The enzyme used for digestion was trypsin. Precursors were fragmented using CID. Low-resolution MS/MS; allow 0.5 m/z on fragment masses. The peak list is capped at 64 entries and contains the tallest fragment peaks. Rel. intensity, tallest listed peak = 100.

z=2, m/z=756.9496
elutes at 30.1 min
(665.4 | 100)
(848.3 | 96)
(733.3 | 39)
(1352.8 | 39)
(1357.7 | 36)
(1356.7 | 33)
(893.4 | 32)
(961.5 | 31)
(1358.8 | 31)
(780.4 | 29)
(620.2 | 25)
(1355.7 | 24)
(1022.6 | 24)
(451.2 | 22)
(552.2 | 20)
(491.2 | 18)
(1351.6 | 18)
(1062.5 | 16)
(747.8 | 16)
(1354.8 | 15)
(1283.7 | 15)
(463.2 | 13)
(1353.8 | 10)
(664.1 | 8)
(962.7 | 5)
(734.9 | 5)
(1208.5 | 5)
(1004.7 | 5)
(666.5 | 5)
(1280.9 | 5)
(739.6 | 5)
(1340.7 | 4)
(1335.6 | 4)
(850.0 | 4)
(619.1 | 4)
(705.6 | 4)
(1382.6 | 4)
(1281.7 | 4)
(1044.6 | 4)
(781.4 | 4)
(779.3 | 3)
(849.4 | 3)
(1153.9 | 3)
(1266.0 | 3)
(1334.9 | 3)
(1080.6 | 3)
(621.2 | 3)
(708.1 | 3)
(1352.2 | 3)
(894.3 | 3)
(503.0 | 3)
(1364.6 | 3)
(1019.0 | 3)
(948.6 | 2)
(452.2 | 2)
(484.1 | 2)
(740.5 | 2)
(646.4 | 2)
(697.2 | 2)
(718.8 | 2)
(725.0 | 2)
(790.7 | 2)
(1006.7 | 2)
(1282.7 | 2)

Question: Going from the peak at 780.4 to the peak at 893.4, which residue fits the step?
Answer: The match is leucine or isoleucine (L/I): gap 113.0, residue mass 113.1.

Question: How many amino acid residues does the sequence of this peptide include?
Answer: Residues: 7.

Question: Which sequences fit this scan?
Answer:
1) [iTRAQ8plex]-WEIDLTK[iTRAQ8plex] [near certain]

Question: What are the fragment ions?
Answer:
451.2 y1
552.2 y2
665.4 y3
780.4 y4
893.4 y5
1022.6 y6
491.2 b1
620.2 b2
733.3 b3
848.3 b4
961.5 b5
1062.5 b6
463.2 a1
747.8 prec-H2O 2+
452.2 y1 isotope
621.2 b2 isotope
666.5 y3 isotope
781.4 y4 isotope
849.4 b4 isotope
894.3 y5 isotope
962.7 b5 isotope

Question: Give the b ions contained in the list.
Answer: b1, b2, b3, b4, b5 and b6.

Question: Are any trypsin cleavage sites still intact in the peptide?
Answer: Missed cleavages: none.

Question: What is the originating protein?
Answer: Glycine--tRNA ligase 1, mitochondrial (GRS1, P38088), residues 448 to 454.

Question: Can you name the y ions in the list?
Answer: y1, y2, y3, y4, y5 and y6.